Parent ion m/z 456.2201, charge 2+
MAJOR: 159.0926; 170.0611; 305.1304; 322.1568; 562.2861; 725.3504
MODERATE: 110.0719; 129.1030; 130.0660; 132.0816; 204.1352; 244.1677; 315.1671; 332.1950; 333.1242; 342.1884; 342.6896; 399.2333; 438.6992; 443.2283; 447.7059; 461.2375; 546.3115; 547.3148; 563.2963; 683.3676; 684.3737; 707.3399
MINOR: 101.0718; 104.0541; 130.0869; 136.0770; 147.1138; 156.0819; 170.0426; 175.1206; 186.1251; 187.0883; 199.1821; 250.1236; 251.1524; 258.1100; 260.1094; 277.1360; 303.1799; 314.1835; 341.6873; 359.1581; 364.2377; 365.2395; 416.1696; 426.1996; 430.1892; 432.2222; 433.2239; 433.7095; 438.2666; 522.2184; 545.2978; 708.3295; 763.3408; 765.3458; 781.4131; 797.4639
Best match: WYTEQGK
Probability correct: 0.99
Other candidates: none in contention
Elemental formula: C42H58N10O13
Calculated monoisotopic mass: 910.4185 Da
Share of listed intensity explained: 51%
Cleavages seen: 6 of 6
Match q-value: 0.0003
Protein match: Deoxyhypusine synthase (C3Y92_09330, A0A4P6HJM4)
Order not shown by the fragments: none
Annotation:
101.0718,Imm-Q
129.1030,y1-H2O
130.0869,y1-NH3
136.0770,Imm-Y
147.1138,y1
159.0926,Imm-W
186.1251,y2-H2O
204.1352,y2
258.1100,internal EQ
314.1835,y3-H2O
315.1671,y3-NH3
322.1568,a2
332.1950,y3
359.1581,internal TEQ
443.2283,y4-H2O
447.7059,p-NH3^2
461.2375,y4
522.2184,internal YTEQ
562.2861,y5
707.3399,y6-H2O
708.3295,y6-NH3
725.3504,y6

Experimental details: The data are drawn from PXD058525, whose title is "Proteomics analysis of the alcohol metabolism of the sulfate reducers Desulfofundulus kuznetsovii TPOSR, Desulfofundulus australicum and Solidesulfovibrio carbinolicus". Conditions of this sample: material: cells; genotype: wild type; treatment: electron donor: ethanol; dose: 20 mM; medium: sulfate basal medium with cobalt and vitamin B12; time: mid-exponential phase. Enzyme used for proteolysis: trypsin. The spectra come from Orbitrap Exploris 480, and fragmentation was by HCD.